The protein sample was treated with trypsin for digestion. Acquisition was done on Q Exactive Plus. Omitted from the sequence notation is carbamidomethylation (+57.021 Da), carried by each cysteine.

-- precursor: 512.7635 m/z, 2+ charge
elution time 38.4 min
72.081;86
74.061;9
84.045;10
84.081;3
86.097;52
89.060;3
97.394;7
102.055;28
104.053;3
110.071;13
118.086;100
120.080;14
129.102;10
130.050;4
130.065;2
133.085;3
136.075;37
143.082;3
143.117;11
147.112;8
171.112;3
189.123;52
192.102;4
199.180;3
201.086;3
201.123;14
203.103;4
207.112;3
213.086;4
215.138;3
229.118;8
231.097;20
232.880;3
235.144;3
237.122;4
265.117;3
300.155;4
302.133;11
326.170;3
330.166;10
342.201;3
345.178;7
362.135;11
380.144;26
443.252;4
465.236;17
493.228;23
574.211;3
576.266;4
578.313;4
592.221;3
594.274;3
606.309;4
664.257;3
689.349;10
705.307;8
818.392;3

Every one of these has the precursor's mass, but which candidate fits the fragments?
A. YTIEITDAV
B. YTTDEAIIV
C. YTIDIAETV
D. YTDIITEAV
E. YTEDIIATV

D, sequence YTDIITEAV. The counts of b and y ions that match are 3 for A, 2 for B, 4 for C, 6 for D and 2 for E.

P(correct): 99%
Ions assigned: y1 = 118.086, imm. V = 72.081, y2 = 189.123, imm. L/I = 86.097, imm. Y = 136.075, imm. E = 102.055, b3 = 380.144, b4 = 493.228, int TE = 231.097, a4 = 465.236, int DI-CO = 201.123, int TEA = 302.133, b3-H2O = 362.135, int TDI = 330.166, b6-H2O = 689.349, imm. E-H2O = 84.045, imm. T = 74.061, int DI = 229.118, y3-H2O = 300.155, int TE-H2O = 213.086, int TDII = 443.252, b5 = 606.309, int TE-CO = 203.103, a5 = 578.313, a2 = 237.122, b7-H2O = 818.392, b2 = 265.117, int DII = 342.201, int EA = 201.086, y2-H2O = 171.112, int IT = 215.138